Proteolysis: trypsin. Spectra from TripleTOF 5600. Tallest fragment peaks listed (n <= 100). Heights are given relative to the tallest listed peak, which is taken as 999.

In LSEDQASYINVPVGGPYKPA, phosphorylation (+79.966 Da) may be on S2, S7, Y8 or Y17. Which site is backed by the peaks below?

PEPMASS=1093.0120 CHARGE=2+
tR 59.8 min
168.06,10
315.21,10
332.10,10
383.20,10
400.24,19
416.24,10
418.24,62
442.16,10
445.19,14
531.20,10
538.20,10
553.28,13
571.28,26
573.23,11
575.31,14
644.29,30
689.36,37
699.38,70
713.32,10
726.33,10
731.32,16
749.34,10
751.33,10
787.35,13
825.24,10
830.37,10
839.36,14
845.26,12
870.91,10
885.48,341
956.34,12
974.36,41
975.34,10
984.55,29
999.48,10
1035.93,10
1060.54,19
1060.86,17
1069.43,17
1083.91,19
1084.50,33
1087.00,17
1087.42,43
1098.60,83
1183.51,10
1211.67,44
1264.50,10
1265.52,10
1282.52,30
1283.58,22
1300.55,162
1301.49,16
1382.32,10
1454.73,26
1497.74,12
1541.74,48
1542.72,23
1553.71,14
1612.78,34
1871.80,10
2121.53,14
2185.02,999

Fits Y8, not S7: b7 at 731.32 and y13 at 1454.73. Localization to Y8 is in line with b6 at 644.29, y14 at 1541.74 and y15 at 1612.78; localization to S2 is not. y9 at 885.48, y11 at 1098.60 and b11 at 1300.55 can be explained by Y8 but not by Y17. The peptide is LSEDQASY(ph)INVPVGGPYKPA, with the modification on Y8.

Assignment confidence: 99%
What each peak is:
- b4, 445.19
- y5, 575.31
- b6, 644.29
- y7, 689.36
- b7-H2O, 713.32
- b7, 731.32
- y16^2+, 870.91
- y9, 885.48
- b8-H2O, 956.34
- b8, 974.36
- y10, 984.55
- b9-H2O, 1069.43
- precursor-NH3^2+, 1084.50
- b9, 1087.42
- y11, 1098.60
- y12, 1211.67
- b11-H2O, 1282.52
- b11, 1300.55
- y13, 1454.73
- y14, 1541.74
- b14, 1553.71
- y15, 1612.78
- precursor, 2185.02